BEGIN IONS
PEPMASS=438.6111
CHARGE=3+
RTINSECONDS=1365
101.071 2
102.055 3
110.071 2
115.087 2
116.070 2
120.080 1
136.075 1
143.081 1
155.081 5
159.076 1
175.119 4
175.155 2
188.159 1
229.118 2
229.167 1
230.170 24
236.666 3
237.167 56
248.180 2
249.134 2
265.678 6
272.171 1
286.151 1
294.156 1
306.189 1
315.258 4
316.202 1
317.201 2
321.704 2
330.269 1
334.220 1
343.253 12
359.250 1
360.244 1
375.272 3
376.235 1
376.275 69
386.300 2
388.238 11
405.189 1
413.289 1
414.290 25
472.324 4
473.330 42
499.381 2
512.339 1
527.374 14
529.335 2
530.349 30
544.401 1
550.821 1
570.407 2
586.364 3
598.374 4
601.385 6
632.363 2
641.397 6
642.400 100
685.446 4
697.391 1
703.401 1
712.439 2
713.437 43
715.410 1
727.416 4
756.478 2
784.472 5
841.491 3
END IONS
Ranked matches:
- [+229.1629]-LALDAAGPK[+229.1629]: 99%
Elemental formula: C54[13C]8H106N12[15N]2O16
Error: -0.4 ppm
Share of listed intensity explained: 83%
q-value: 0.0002
Protein match: A-kinase anchoring protein 12 (AKAP12, A0A8V0XQ88)
Organism: Gallus gallus
Measured neutral mass: 1312.811 Da
Order taken from the database: none
What each peak is: y1 at 376.275; y2 at 473.330; y2^2 at 237.167; y3 at 530.349; y3^2 at 265.678; y4 at 601.385; b1 at 343.253; b2 at 414.290; b3 at 527.374; b4 at 642.400; b5 at 713.437; b6 at 784.472; b7 at 841.491; y1-NH3 at 359.250; y3-H2O at 512.339; a1 at 315.258; a3 at 499.381; a5 at 685.446; a6 at 756.478; int. AA-CO at 115.087; int. AA at 143.081; int. GP at 155.081; int. LD at 229.118; whole tag at 230.170

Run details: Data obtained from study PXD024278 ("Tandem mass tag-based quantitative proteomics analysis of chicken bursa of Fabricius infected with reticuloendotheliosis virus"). Organism of origin: Gallus gallus. Conditions of this sample: strain: specific-pathogen-free chicken; material: bursa of Fabricius; fraction: 5. Digestion: trypsin. Peptides were fragmented with HCD and the spectra were recorded on Q Exactive Plus.